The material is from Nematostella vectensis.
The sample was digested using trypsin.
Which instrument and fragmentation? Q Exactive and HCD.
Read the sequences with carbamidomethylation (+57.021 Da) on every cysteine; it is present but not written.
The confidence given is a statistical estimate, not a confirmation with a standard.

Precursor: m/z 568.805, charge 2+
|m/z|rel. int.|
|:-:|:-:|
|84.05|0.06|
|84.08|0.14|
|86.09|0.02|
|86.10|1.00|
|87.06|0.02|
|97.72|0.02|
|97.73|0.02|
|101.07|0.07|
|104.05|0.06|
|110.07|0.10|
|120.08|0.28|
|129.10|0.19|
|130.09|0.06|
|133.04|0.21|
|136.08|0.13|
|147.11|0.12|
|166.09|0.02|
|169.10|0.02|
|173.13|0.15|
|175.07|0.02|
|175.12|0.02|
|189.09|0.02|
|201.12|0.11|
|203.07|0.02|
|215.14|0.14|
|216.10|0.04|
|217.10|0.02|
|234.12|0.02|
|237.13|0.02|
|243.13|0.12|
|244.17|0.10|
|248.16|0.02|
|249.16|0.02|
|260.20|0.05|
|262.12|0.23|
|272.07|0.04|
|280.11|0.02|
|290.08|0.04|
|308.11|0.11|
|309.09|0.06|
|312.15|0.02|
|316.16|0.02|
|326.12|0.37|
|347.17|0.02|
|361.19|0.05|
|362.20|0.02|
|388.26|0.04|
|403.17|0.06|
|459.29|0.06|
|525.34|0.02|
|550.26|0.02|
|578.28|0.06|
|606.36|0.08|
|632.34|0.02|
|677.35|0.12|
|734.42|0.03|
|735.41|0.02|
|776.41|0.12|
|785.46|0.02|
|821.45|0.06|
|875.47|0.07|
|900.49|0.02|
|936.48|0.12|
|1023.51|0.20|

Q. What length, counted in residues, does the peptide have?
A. 10 residues long.

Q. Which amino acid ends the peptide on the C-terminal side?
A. K (lysine).

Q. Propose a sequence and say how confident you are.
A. ISDSQFAQIK
ID confidence: 99%

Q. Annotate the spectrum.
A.
84.05,Imm-Q-17
84.08,Imm-K-17
86.10,Imm-L/I
101.07,Imm-Q
120.08,Imm-F
129.10,y1-18
130.09,y1-17
147.11,y1
173.13,a2
175.07,int SD-28
201.12,b2
203.07,int SD
216.10,int SQ
260.20,y2
347.17,int QFA
388.26,y3
459.29,y4
606.36,y5
734.42,y6
936.48,y8
1023.51,y9

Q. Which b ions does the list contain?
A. b2.

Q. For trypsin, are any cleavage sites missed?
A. Missed sites: 0.

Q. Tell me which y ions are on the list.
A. y1, y2, y3, y4, y5, y6, y8 and y9.

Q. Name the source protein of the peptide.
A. Coatomer subunit delta (NEMVEDRAFT_v1g192736, A7SRJ1), residues 310 to 319 (other genes whose proteins hold it: 1).